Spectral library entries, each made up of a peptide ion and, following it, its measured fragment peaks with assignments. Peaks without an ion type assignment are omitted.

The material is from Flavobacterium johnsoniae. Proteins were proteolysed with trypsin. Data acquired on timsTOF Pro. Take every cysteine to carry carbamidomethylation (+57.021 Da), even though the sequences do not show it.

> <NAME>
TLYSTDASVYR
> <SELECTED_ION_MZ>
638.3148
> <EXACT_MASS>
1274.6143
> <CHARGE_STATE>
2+
#m/e	Abundance	Annotation
1061.500	1.00	y9
524.283	0.54	y4
447.217	0.49	b4-H2O
898.420	0.43	y8
811.394	0.37	y7
548.267	0.26	b5-H2O
360.193	0.20	b3-H2O
595.324	0.19	y5
531.241	0.17	y9 2+
710.344	0.15	y6
ID confidence: secure